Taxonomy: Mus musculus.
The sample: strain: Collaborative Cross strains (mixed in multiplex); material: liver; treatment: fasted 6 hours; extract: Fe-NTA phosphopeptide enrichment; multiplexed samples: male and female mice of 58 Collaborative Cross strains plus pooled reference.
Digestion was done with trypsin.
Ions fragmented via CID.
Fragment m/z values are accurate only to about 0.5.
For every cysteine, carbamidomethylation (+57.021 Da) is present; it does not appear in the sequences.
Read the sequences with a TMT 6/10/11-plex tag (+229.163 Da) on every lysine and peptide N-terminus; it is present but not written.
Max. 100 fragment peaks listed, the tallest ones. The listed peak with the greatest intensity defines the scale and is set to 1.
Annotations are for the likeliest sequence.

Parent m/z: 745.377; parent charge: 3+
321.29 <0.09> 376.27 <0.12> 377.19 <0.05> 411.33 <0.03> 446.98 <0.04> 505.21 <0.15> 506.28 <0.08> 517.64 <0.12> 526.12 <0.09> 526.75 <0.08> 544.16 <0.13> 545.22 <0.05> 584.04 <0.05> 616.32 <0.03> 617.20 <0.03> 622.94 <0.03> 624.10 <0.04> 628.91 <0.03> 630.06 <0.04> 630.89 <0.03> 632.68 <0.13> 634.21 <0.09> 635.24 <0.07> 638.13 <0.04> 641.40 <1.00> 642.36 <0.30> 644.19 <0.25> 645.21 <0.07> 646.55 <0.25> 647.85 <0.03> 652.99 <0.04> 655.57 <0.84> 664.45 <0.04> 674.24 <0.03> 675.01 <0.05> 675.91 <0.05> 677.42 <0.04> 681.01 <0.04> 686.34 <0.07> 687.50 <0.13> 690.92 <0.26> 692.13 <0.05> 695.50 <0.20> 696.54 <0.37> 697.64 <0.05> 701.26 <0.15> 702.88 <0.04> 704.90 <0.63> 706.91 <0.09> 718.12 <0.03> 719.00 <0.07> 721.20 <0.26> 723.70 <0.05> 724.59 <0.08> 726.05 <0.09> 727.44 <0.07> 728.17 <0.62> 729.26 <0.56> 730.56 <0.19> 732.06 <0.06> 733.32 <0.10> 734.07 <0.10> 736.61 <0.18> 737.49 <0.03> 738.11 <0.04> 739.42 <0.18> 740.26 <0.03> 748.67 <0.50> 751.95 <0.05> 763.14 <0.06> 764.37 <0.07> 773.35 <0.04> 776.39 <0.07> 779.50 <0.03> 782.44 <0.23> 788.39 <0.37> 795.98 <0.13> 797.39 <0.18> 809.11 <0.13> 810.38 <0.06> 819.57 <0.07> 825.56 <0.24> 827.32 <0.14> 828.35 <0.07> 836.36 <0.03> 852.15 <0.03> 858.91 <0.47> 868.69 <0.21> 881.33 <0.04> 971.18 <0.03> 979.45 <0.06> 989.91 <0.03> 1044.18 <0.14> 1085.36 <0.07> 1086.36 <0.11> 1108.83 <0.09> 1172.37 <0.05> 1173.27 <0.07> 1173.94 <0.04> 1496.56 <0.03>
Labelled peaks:
y1	376.27
y3	544.16
y4	641.40
y4 2+	321.29
y5	728.17
y6	827.32
y8 2+	526.75
y11 2+	723.70
y13 2+	795.98
b4	644.19
b5	701.26
b6	788.39
b13 2+	797.39
y6-NH3	810.38
y11-H3PO4 2+	675.01
b9-H3PO4	1085.36
b10-H3PO4	1172.37
b11-H3PO4 2+	655.57
b13-H3PO4 2+	748.67
precursor-H2O 3+	739.42
y3 iso1	545.22
y4 iso1	642.36
b4 iso1	645.21
y6 iso1	828.35
Top candidate: AEVDGSLS(+79.97)DSHVSPPAK
Conf.: 0.60
Lower-ranked matches: AEVDGSLSDS(+79.97)HVSPPAK, probability 0.40
The fragments leave the site open.
Source protein: ATPase family, AAA domain containing 2B (Atad2b, E9Q166) | Location: 73-89